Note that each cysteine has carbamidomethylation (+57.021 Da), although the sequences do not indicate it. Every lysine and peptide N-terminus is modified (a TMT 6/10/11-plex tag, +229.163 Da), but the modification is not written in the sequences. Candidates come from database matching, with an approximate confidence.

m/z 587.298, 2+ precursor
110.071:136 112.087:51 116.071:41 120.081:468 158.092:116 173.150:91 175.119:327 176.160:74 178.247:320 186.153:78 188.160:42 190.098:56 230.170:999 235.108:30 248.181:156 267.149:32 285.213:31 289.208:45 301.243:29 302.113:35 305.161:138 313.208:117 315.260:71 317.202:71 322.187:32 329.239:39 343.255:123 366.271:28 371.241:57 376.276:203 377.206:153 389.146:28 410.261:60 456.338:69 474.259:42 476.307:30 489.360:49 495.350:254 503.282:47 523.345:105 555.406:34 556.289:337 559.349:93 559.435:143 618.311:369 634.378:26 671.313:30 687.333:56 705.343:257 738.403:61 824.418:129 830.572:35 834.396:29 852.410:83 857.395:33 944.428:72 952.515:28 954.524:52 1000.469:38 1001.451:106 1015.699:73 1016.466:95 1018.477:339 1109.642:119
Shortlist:
1. SWDSFFR | 0.99
PTMs: only the fixed ones; Formula: C53[13C]4H77N12[15N]O14; Backbone bonds with an ion: 6 of 6; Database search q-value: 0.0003; Protein match: 2-oxoglutarate dehydrogenase-like, mitochondrial (OGDHL, Q9ULD0); Residues: 69-75; Observed mass: 1172.581 Da; Order not shown by the fragments: none
Assignments: Imm-R-NH3 at 112.087 | Imm-F at 120.081 | y(1)-NH3 at 158.092 | y(1) at 175.119 | intact tag at 230.170 | a(1) at 289.208 | y(2)-NH3 at 305.161 | b(1) at 317.202 | y(2) at 322.187 | internal-WDS at 389.146 | b(2) at 503.282 | y(4) at 556.289 | b(3) at 618.311 | y(5) at 671.313 | b(4)-H2O at 687.333 | b(4) at 705.343 | a(5) at 824.418 | b(5)-H2O at 834.396 | b(5) at 852.410 | y(6) at 857.395

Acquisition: The sample was obtained from Homo sapiens. The study measures time-resolved protein secretion of the hepatocyte cell lines HepG2 and HepaRG after acute-phase stimulation with IL1b or IL6, using short serum-free collection windows over several days. It also tests ADAM and matrix metalloprotease inhibitors, such as TAPI-0, for their effect on cell surface shedding. Samples were multiplexed with TMT labels. Sample details: material: secretome (cell culture supernatant). Digestion: trypsin. For these measurements the instrument was Q Exactive.